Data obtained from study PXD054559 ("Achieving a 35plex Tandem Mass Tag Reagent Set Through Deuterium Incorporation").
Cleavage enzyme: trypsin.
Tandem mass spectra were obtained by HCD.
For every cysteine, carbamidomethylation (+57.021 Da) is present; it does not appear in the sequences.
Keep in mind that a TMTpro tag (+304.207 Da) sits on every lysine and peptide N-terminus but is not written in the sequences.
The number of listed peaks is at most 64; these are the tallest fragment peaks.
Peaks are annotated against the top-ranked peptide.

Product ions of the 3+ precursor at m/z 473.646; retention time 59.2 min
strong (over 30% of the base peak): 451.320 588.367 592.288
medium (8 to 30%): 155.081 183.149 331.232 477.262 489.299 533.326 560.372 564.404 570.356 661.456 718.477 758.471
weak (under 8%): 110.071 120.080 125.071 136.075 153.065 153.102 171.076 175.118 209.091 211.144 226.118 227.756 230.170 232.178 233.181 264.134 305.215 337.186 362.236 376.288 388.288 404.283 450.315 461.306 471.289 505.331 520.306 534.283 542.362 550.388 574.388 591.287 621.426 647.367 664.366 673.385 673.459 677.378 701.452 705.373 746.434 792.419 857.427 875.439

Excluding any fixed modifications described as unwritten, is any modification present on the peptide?
Negative.

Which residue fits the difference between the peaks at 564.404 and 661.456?
Peak-to-peak difference 97.052; matches proline (P), residue mass 97.053.

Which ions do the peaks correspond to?
155.081 int. GP; 183.149 int. PL-CO; 211.144 int. PL; 305.215 tag ion; 331.232 y3++; 451.320 y1; 461.306 a2; 471.289 b2-H2O; 489.299 b2; 560.372 a3; 564.404 y2; 570.356 b3-H2O; 588.367 b3; 661.456 y3; 673.459 a4; 701.452 b4; 718.477 y4; 758.471 b5

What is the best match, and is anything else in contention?
PSVLGPLK
Certainty: 99%

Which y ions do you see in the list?
y1, y2, y3 and y4.